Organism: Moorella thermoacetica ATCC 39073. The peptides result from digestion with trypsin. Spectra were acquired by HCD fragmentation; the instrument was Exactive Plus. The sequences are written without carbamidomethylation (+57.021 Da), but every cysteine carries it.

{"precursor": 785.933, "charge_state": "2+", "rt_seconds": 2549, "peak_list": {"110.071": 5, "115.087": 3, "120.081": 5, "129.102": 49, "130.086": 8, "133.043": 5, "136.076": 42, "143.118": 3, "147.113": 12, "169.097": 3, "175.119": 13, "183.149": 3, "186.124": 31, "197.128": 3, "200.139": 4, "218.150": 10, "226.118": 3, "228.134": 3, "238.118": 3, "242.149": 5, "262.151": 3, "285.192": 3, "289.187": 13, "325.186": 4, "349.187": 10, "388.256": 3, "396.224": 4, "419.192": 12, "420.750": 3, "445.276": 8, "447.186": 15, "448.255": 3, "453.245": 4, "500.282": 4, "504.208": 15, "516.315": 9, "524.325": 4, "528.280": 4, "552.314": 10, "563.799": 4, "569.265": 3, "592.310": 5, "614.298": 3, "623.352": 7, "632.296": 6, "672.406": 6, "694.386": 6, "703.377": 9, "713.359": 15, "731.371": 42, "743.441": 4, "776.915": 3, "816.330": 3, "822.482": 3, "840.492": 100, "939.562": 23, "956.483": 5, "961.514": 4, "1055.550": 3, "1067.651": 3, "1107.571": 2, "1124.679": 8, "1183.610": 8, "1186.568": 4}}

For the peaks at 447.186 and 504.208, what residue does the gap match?
A gap of 57.022 fits glycine (G), residue mass 57.021.

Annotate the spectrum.
y1 +K: 147.113
y2 +A: 218.150
y3 +A: 289.187
y4 +V: 388.256
y5 +G: 445.276
y6 +A: 516.315
y8 +GV: 672.406
y9 +A: 743.441
y10 +P: 840.492
y10^2: 420.750
y11 +V: 939.562
y12 +K: 1067.651
y13 +G: 1124.679
b4: 447.186
b5 +G: 504.208
b7 +KV: 731.371
b10 +PAG: 956.483
b11 +V: 1055.550
b11^2: 528.280
b12^2 +A: 563.799
b13 +G: 1183.610
b13^2: 592.310
y1-H2O: 129.102
y1-NH3: 130.086
y2-H2O: 200.139
b6-H2O: 614.298
b7-H2O: 713.359
a4: 419.192
a7: 703.377
int(PA): 169.097
int(GK): 186.124
int(VP): 197.128
int(PAG): 226.118
int(AGV): 228.134
int(VAA): 242.149
int(GKV): 285.192
int(VPAG): 325.186
int(YGK): 349.187
int(PAGVA): 396.224
int(YGKV): 448.255
int(PAGVAG): 453.245
Y immonium: 136.076

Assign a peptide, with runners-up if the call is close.
[Gln->pyro-Glu]-QTAYGKVPAGVAGVAAK
Certainty: secure, 99%
Could also be: nothing close

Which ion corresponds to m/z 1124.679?
The ion observed at m/z 1124.679 is y13. It represents the last 13 residues (GKVPAGVAGVAAK), charge 1+.

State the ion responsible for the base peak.
m/z 840.492 is labelled y10, which refers to the last 10 residues (PAGVAGVAAK), charge 1+.

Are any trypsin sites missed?
Yes; the enzyme missed 1, after K6.